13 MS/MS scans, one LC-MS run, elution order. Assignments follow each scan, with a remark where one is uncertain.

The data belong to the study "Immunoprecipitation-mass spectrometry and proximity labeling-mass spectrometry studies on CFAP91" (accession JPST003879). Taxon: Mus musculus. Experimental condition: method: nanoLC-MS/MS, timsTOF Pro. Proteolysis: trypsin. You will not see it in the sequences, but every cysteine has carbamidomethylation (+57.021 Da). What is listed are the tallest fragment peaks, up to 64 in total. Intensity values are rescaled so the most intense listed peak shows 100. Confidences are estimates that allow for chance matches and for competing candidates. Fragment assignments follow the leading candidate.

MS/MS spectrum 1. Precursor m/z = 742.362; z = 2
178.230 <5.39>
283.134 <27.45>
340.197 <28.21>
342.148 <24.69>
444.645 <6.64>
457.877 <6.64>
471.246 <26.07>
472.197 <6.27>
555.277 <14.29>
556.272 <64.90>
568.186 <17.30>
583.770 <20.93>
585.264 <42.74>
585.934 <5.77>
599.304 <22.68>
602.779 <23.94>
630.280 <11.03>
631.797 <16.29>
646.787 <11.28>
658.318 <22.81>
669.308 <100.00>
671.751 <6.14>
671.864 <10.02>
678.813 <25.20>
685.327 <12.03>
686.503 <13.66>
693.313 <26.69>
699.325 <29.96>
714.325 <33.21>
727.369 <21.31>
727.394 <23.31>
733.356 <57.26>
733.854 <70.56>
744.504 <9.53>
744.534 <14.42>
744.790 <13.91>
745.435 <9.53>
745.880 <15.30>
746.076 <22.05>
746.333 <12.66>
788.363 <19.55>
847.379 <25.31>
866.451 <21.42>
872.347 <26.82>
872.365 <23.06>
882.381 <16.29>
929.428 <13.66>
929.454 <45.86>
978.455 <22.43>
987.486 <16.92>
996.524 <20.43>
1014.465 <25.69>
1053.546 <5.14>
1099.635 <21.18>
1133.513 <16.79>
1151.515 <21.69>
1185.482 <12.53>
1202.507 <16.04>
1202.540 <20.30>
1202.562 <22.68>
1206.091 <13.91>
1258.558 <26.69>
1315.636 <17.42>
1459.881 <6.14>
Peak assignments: -
Potential peptides: no confident match

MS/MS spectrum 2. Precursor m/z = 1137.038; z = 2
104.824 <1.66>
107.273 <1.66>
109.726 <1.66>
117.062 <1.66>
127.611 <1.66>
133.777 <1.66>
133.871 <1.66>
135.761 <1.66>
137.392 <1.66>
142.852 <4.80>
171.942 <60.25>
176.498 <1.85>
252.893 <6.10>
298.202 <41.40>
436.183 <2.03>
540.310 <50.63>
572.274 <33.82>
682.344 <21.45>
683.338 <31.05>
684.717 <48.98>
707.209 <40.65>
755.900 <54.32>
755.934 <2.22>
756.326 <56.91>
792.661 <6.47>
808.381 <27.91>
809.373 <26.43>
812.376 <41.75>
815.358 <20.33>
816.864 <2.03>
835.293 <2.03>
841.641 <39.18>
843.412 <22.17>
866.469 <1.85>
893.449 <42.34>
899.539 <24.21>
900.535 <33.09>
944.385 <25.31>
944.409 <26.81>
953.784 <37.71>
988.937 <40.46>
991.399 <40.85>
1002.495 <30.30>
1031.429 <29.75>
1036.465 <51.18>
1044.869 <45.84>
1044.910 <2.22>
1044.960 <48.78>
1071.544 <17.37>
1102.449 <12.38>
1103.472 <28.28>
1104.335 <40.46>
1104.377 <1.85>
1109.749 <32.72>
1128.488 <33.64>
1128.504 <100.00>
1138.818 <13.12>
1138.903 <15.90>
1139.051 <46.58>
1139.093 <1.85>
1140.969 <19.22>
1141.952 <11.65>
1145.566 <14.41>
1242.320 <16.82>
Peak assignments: 572.27 y5 | 815.36 y8 +GGE | 1031.43 y10 +SE | 1044.96 y21^2 | 540.31 b5 | 843.41 b8 +SSE | 1128.50 precursor-NH3^2
Potential peptides:
#1 ALLQNSSEVGATASEGGEGENPR (very likely, 90%)
Modified residues: none
Bond coverage: 6 of 22
From protein: Zinc finger B-box domain-containing protein 1 (Zbbx, Q0P5X5)

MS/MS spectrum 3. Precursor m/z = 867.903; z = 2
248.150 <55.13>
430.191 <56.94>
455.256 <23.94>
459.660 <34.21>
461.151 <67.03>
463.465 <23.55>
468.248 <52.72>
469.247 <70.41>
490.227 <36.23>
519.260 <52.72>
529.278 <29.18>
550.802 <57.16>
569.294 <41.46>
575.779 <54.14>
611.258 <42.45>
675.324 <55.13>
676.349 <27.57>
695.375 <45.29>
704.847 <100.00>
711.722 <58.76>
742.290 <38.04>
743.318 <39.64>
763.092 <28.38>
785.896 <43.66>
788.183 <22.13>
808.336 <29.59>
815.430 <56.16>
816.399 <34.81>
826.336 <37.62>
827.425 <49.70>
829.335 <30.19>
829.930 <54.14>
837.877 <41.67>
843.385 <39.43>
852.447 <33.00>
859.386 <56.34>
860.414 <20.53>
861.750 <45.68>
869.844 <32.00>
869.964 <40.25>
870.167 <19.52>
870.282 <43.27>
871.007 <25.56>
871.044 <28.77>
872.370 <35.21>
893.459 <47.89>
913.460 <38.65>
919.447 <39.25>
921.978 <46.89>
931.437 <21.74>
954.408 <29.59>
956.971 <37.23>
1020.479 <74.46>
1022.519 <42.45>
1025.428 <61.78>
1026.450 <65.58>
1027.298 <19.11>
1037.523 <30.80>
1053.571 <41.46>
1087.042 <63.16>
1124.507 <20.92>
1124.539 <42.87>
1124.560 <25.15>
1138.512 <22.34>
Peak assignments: -
Potential peptides: unknown

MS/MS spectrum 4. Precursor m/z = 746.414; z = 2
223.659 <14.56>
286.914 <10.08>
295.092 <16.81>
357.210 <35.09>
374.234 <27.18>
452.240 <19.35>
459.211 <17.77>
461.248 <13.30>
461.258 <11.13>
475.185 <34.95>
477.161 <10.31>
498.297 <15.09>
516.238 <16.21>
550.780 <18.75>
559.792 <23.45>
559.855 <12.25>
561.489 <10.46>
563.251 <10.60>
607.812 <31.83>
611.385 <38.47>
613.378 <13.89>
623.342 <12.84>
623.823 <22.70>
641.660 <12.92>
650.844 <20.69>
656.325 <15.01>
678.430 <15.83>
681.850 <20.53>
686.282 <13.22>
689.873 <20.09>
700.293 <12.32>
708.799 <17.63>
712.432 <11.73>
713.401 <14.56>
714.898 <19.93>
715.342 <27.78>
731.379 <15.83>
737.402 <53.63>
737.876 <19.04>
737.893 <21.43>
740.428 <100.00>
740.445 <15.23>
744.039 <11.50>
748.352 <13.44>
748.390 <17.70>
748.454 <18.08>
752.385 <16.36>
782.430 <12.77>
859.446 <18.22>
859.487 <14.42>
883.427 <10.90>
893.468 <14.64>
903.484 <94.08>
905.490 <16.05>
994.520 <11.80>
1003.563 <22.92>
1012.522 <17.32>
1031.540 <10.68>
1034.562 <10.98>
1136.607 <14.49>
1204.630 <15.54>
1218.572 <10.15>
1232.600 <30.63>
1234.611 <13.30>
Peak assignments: 374.23 y3 +NIK | 461.26 y4 +S | 752.39 y6 +YQ | 994.52 y8 +IE | 498.30 b4 | 611.39 b5 +I | 740.43 b6 +E | 903.48 b7 +Y | 452.24 b7^2 | 1031.54 b8 +Q | 559.79 b9^2 +S | 1232.60 b10 +N | 357.21 y3-NH3 | 550.78 b9-H2O^2 | 607.81 b10-H2O^2 | 712.43 a6 | 737.40 precursor-H2O^2 | 737.89 precursor-NH3^2
Potential peptides:
#1 RVELIEYQSNIK (near certain, 99%)
Modified residues: none
Bond coverage: 7 of 11
From protein: Testicular spindle-associated protein SHCBP1L (Shcbp1l, Q3TTP0)

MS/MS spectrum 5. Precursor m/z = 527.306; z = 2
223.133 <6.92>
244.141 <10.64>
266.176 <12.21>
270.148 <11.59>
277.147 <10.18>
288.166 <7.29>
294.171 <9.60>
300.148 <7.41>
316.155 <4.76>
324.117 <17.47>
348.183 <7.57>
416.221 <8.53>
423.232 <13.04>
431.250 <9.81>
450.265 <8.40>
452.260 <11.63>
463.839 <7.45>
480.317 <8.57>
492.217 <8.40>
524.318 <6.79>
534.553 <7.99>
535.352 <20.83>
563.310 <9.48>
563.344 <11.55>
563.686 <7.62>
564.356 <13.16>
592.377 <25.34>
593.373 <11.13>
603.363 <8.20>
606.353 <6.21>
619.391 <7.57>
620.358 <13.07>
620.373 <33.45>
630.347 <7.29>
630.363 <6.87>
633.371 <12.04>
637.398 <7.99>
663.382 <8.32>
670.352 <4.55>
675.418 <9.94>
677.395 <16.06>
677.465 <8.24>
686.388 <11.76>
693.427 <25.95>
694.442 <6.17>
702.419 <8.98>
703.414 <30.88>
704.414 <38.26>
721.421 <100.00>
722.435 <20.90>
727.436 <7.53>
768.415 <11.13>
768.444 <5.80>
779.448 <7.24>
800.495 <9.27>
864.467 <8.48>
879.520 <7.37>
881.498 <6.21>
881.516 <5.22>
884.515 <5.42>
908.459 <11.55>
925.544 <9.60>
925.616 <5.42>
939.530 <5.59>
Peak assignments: -
Potential peptides: no peptide assigned

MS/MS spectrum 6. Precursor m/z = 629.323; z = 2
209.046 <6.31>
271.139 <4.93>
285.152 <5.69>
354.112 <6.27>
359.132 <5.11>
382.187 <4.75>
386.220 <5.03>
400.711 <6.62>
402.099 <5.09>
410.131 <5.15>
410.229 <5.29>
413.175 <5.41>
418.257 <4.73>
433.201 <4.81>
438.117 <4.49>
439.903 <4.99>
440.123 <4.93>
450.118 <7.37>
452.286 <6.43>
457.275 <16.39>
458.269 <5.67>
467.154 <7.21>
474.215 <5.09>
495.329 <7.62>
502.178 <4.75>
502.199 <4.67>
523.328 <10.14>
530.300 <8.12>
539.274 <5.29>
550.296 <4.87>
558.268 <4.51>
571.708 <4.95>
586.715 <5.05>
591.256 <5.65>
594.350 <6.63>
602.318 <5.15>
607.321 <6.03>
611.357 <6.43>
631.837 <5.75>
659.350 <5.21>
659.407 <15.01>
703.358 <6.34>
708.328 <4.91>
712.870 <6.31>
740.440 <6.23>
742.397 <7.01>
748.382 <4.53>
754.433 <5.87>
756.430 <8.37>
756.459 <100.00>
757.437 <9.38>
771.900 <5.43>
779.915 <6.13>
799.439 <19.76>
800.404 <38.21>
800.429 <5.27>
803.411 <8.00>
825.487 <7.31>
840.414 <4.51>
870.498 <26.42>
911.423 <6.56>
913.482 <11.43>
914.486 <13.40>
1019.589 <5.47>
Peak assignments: 659.41 y6 | 756.46 y7 +P | 870.50 y8 +N | 911.42 b9 | 523.33 int(PLQAL)
Potential peptides:
#1 GSNENPLQALSK (very likely, 90%)
Modified residues: none
Bond coverage: 4 of 11
From protein: Thioredoxin domain-containing protein 2 (Txndc2, Q6P902)

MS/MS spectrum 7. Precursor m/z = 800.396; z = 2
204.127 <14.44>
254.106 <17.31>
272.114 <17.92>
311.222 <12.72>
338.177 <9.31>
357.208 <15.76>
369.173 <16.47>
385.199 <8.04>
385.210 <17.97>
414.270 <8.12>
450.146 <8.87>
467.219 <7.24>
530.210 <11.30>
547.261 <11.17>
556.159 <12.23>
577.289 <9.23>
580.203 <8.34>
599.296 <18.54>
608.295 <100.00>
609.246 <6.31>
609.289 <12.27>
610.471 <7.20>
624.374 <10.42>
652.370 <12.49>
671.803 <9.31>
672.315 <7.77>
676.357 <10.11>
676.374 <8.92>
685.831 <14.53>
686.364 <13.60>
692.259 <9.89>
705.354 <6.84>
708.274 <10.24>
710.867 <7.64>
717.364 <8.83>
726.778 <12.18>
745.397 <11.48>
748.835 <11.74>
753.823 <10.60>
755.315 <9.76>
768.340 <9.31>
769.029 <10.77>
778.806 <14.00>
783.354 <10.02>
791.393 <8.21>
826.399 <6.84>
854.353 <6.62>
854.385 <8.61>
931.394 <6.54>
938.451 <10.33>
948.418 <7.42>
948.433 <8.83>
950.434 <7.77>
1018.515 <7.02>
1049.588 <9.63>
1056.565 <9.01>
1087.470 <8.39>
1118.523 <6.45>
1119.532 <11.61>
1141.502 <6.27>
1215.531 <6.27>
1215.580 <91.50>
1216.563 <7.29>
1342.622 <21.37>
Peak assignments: 705.35 y7 | 948.43 y9 +NE | 1118.52 y11 +GL | 1215.58 y12 +P | 608.30 y12^2 | 385.21 b4 | 652.37 b7 +PGL | 931.39 y9-NH3 | 599.30 y12-H2O^2 | 624.37 a7 | 791.39 precursor-H2O^2
Potential peptides:
#1 EAAIPGLNEDEVASGK (very likely, 90%)
Modified residues: none
Bond coverage: 4 of 15
From protein: Nuclear autoantigenic sperm protein (Nasp, Q99MD9)

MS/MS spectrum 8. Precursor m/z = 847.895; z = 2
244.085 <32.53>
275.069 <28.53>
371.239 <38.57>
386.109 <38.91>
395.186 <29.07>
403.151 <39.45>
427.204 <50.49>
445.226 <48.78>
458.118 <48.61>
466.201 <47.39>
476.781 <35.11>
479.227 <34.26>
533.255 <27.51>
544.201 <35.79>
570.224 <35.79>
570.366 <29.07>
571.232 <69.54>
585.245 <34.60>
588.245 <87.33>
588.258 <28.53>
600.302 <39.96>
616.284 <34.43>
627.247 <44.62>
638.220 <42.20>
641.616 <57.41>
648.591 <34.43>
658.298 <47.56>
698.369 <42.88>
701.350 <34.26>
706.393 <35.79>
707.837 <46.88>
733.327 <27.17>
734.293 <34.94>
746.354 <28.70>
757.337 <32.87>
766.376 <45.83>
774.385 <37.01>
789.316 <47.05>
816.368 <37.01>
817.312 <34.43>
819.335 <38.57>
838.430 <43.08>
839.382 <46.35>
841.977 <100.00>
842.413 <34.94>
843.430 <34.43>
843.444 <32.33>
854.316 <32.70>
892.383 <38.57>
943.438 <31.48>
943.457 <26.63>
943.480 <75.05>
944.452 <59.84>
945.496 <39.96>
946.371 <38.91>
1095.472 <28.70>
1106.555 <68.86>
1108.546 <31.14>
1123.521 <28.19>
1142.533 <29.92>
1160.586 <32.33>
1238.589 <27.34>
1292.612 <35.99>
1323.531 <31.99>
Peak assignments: -
Potential peptides: not identified

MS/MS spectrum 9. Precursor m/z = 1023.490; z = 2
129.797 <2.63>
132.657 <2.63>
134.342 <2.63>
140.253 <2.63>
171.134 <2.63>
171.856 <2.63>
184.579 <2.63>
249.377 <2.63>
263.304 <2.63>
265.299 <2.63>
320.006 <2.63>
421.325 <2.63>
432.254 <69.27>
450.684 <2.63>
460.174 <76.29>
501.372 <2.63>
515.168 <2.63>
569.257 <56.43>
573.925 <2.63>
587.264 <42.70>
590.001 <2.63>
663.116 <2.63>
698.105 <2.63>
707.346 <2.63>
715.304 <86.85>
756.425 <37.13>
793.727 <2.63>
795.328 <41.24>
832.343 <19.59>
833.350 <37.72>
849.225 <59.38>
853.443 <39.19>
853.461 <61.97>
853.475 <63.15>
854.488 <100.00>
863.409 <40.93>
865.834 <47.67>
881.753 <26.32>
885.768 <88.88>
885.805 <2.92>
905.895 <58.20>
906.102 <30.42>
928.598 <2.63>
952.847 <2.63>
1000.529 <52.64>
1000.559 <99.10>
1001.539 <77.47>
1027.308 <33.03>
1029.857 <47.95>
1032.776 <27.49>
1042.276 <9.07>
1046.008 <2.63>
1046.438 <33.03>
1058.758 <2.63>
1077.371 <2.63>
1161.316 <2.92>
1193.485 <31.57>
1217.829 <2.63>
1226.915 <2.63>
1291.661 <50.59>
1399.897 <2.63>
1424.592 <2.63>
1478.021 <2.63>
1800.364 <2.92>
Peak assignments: 756.43 y7 | 853.48 y8 +P | 1000.56 y9 +F | 587.26 b5 | 1046.44 b9 | 1193.49 b10 +F | 569.26 b5-H2O
Potential peptides:
#1 QLESEQDSEFPPLDQGVK (toss-up, 60%)
#2 other (toss-up, 40%)

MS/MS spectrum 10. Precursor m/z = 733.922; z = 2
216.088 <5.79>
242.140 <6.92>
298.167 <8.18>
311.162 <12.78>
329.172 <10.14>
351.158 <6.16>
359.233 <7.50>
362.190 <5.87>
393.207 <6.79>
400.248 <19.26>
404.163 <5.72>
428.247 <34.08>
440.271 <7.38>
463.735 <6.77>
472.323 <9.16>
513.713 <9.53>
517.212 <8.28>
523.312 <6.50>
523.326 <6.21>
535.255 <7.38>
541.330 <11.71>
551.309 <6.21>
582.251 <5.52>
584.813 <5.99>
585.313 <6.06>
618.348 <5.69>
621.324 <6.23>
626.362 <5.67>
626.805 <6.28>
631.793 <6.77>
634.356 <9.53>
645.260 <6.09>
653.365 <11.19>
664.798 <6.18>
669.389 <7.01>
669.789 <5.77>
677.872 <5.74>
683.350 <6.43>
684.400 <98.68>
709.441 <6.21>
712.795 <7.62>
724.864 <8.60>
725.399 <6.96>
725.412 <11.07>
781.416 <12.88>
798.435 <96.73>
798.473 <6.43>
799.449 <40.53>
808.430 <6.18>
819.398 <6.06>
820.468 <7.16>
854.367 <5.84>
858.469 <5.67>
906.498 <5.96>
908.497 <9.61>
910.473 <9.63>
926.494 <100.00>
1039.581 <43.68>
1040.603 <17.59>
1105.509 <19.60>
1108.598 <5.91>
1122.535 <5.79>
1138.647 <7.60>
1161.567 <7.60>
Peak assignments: -
Potential peptides: none found

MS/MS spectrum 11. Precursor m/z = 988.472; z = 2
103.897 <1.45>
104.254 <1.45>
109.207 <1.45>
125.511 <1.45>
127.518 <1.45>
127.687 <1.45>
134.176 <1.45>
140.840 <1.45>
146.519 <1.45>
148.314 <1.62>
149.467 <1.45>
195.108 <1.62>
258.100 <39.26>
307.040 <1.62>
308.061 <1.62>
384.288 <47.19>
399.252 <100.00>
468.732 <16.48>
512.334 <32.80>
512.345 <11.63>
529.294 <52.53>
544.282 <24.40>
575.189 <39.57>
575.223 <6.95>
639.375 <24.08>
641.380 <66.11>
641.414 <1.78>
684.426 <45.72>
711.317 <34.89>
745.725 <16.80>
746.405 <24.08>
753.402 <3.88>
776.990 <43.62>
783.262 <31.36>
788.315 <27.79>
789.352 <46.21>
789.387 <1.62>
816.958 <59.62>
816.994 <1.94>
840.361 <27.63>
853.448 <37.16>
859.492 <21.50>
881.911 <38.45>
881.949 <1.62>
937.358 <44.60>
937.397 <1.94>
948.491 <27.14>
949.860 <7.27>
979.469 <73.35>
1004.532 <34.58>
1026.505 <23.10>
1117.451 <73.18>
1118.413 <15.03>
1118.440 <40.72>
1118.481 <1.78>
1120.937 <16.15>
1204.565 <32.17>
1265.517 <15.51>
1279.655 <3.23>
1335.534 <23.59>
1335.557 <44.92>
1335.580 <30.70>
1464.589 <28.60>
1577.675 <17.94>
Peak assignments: 711.32 y6 | 1117.45 y9 +YDQ | 1335.56 y11 +AF | 1464.59 y12 +E | 1577.68 y13 +L | 789.35 y13^2 | 399.25 b4 | 512.35 b5 +L | 641.38 b6 +E | 859.49 b8 +AF | 937.36 y8-NH3 | 1004.53 b9-H2O | 979.47 precursor-H2O^2
Potential peptides:
#1 TLALLEAFYDQCSSTTR (very likely, 90%)
Modified residues: only the fixed ones
Bond coverage: 5 of 16
From protein: EF-hand calcium-binding domain-containing protein 5 (Efcab5, A0JP43)

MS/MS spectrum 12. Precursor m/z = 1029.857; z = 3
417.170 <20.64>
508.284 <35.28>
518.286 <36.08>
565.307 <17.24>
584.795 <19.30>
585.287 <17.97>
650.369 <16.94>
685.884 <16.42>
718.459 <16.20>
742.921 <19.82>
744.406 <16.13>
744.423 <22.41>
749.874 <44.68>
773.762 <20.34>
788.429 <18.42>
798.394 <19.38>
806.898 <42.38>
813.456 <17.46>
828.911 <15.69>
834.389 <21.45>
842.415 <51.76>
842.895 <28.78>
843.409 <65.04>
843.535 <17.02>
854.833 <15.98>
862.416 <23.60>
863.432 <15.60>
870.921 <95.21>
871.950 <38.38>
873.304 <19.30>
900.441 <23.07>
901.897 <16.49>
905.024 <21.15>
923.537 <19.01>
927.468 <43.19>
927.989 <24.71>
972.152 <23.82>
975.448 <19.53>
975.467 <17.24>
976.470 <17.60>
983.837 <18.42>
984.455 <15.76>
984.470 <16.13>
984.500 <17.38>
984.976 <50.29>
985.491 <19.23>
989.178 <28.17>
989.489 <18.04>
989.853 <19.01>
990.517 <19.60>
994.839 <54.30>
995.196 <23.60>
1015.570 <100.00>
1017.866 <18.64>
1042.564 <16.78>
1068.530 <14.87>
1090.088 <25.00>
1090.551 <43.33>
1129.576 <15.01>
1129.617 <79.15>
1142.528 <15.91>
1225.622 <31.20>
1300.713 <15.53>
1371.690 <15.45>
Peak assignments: -
Potential peptides: unassigned

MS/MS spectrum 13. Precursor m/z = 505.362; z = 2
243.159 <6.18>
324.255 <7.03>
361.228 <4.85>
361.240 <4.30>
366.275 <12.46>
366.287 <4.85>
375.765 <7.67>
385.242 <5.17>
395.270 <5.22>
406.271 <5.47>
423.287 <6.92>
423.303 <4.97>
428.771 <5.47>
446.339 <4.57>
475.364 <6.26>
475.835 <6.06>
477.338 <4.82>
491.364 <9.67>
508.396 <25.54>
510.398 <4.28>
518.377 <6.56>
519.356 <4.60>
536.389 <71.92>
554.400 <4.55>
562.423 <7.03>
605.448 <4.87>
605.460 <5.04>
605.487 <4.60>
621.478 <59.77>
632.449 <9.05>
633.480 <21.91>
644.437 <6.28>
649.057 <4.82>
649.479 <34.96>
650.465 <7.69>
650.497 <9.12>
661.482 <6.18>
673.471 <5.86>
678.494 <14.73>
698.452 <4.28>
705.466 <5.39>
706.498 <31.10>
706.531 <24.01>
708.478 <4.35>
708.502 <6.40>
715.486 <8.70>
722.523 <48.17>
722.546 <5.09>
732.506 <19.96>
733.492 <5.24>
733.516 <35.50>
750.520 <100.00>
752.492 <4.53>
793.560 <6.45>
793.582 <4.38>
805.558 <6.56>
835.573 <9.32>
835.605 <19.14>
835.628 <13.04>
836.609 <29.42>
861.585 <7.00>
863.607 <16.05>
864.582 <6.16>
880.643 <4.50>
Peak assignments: -
Potential peptides: unassigned